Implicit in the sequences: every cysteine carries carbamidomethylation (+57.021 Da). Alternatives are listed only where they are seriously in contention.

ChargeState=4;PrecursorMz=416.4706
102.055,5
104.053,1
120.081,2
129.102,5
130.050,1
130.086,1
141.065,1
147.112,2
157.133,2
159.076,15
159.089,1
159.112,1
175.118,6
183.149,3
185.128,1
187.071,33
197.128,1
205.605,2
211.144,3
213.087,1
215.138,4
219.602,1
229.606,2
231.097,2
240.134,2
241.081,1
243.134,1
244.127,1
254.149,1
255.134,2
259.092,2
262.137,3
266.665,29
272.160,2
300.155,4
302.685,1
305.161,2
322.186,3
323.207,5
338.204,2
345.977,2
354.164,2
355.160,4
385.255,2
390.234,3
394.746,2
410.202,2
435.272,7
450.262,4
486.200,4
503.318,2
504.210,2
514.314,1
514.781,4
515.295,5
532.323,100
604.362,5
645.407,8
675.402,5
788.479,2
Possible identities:
* EKDMLEELATLKDK (confidence 99%)
PTMs: none
Molecular formula: C71H123N17O26S
Theoretical neutral mass: 1661.8546 Da
Explained intensity: 19%
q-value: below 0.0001
From protein: Kinesin-like calmodulin-binding protein (AXG93_4225s1170, A0A176WSK4)
Species: Marchantia polymorpha
Measured neutral mass: 1661.853 Da
Ions assigned: 102.055 is a1, 104.053 is immonium M, 129.102 is y1-H2O, 130.086 is y1-NH3, 147.112 is y1, 240.134 is b2-H2O, 244.127 is y2-H2O, 262.137 is y2, 302.685 is y5++, 338.204 is y6++, 355.160 is b3-H2O, 390.234 is y3, 394.746 is y7++, 450.262 is y8-H2O++, 486.200 is b4-H2O, 503.318 is y4, 504.210 is b4, 514.781 is y9-H2O++, 604.362 is y5, 675.402 is y6, 788.479 is y7

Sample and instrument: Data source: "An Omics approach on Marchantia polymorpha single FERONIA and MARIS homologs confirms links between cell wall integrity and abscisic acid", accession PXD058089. Organism: Marchantia polymorpha. Recorded for this sample: run type: fraction series; material: thallus with rhizoids; pooled conditions: Tak-1, Tak-2, Mpfer-1, Mpmri-1; extract: strong cation exchange fractionation; fraction: SCX fraction 8. The protease here was trypsin. Fragmentation was carried out by HCD, with Q Exactive Plus as the instrument.